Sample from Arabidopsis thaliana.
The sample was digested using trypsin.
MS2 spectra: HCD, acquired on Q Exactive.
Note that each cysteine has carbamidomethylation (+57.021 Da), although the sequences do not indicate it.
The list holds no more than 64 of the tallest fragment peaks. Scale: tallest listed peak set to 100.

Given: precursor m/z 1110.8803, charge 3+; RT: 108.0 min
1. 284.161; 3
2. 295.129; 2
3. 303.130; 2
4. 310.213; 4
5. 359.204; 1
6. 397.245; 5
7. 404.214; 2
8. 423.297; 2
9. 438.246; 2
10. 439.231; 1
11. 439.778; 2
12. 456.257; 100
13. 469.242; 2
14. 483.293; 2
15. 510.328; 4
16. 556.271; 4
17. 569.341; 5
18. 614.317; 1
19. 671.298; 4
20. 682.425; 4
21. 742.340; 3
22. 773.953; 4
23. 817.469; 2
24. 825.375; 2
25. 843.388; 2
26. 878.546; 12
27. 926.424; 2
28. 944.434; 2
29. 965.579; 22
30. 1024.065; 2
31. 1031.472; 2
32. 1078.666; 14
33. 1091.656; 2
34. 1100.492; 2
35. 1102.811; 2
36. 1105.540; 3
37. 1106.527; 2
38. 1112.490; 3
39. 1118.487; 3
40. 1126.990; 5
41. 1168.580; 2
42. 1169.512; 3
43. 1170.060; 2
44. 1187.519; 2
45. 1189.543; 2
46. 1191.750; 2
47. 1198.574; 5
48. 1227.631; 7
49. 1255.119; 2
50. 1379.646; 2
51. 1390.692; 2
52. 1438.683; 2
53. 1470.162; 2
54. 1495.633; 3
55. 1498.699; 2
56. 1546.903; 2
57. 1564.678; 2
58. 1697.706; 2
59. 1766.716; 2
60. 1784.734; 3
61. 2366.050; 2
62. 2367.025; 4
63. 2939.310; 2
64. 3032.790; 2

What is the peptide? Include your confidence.
SQSGPVDATTSSS(ph)PLSDSPSGNLISPVLIPPSR
Confidence: 0.85
Lower-ranked matches: SQSGPVDATTSS(ph)SPLSDSPSGNLISPVLIPPSR, 0.10

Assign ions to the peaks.
284.161 SPV internal
303.130 b3
310.213 PVL internal
359.204 y3
397.245 ISPV internal
423.297 PVLI internal
438.246 y4-H2O
439.231 y4-NH3
439.778 y8++
456.257 y4
469.242 PSGNL internal
483.293 y9++
556.271 b6
569.341 y5
671.298 b7
682.425 y6
742.340 b8
773.953 y15++
817.469 y16++
825.375 b9-H2O
843.388 b9
878.546 y8
926.424 b10-H2O
944.434 b10
965.579 y9
1031.472 b11
1078.666 y10
1100.492 b12-H2O
1118.487 b12
1187.519 b13-H3PO4
1191.750 y11
1495.633 b15
1546.903 y15
1697.706 b17
1766.716 b18-H2O
1784.734 b18
2366.050 b24

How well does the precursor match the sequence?
The mass error is +4.9 ppm, as the calculated m/z is 1110.8749.